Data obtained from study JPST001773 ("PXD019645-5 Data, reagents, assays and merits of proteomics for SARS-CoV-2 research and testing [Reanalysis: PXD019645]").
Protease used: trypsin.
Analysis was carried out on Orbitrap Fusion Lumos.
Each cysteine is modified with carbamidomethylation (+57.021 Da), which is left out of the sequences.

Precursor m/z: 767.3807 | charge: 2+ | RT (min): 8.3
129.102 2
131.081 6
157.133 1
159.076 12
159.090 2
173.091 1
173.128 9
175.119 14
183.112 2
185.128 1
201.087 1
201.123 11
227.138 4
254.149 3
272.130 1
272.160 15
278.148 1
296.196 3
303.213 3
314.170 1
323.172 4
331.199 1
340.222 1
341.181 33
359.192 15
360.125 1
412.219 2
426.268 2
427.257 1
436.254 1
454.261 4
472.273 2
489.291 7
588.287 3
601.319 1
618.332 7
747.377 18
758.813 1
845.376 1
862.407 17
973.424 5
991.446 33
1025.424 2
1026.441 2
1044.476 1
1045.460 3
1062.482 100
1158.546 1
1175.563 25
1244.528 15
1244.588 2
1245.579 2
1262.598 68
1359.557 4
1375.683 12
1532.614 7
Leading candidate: SAISLAEDEEWKR [good, 85%]; SAISIAEDEEWKR [speculative, 10%]
Elemental formula: C66H104N18O24; Cleavages seen: 11 of 12; Precursor neutral mass: 1532.747 Da
Marked peaks (top candidate):
129.102 2 none
131.081 6 a2
157.133 1 int(AI-CO)
159.076 12 b2
159.090 2 imm(W)
173.091 1 int(AE-CO)
173.128 9 int(IS-CO)
175.119 14 y1
183.112 2 int(IS-H2O)
185.128 1 int(AI)
201.087 1 int(AE)
201.123 11 int(IS)
227.138 4 none
254.149 3 b3-H2O
272.130 1 none
272.160 15 b3
278.148 1 none
296.196 3 none
303.213 3 y2
314.170 1 int(LAE)
323.172 4 none
331.199 1 a4
340.222 1 none
341.181 33 b4-H2O
359.192 15 b4
360.125 1 none
412.219 2 none
426.268 2 none
427.257 1 none
436.254 1 none
454.261 4 b5-H2O
472.273 2 b5
489.291 7 y3
588.287 3 y9^2+
601.319 1 none
618.332 7 y4
747.377 18 y5
758.813 1 none
845.376 1 y6-NH3
862.407 17 y6
973.424 5 none
991.446 33 y7
1025.424 2 none
1026.441 2 none
1044.476 1 y8-H2O
1045.460 3 b10
1062.482 100 y8
1158.546 1 y9-NH3
1175.563 25 y9
1244.528 15 none
1244.588 2 y10-H2O
1245.579 2 y10-NH3
1262.598 68 y10
1359.557 4 none
1375.683 12 y11
1532.614 7 none